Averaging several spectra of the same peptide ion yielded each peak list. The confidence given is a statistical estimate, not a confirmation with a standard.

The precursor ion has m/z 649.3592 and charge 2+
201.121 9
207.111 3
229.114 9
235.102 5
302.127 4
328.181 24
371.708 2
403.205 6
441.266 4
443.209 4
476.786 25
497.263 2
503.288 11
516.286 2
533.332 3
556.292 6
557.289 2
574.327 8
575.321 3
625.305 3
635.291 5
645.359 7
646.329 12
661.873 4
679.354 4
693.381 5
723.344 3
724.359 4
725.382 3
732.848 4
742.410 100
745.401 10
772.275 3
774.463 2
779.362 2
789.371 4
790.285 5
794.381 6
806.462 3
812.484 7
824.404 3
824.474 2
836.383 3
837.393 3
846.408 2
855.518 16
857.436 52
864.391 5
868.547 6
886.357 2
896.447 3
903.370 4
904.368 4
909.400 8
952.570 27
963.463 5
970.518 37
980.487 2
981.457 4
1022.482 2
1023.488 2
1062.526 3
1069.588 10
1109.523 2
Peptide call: DIVLDPAAGISAR
Confidence: 99%
Other possibilities: nothing close
Molecular formula: C56H96N16O19; Calculated mass: 1296.7038 Da; Explained intensity: 54%; Bonds covered: 7 of 12; Residues whose order the peaks leave open: D1-I2, G9-R13
Annotated peaks:
201.121 9 a(2)
207.111 3 none
229.114 9 b(2)
235.102 5 none
302.127 4 none
328.181 24 b(3)
371.708 2 y(8)++
403.205 6 none
441.266 4 b(4)
443.209 4 none
476.786 25 none
497.263 2 PAAGIS internal
503.288 11 y(5)
516.286 2 none
533.332 3 none
556.292 6 b(5)
557.289 2 b(5) 13C
574.327 8 y(6)
575.321 3 y(6) 13C
625.305 3 none
635.291 5 none
645.359 7 y(7)
646.329 12 none
661.873 4 none
679.354 4 none
693.381 5 none
723.344 3 none
724.359 4 none
725.382 3 y(8)-NH3
732.848 4 none
742.410 100 y(8)
745.401 10 none
772.275 3 none
774.463 2 none
779.362 2 none
789.371 4 none
790.285 5 none
794.381 6 none
806.462 3 none
812.484 7 none
824.404 3 none
824.474 2 none
836.383 3 none
837.393 3 none
846.408 2 none
855.518 16 none
857.436 52 y(9)
864.391 5 none
868.547 6 none
886.357 2 none
896.447 3 none
903.370 4 none
904.368 4 none
909.400 8 none
952.570 27 none
963.463 5 none
970.518 37 y(10)
980.487 2 none
981.457 4 none
1022.482 2 none
1023.488 2 none
1062.526 3 none
1069.588 10 y(11)
1109.523 2 none

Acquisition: Sample from Zea mays. Peptide fragmentation: CID.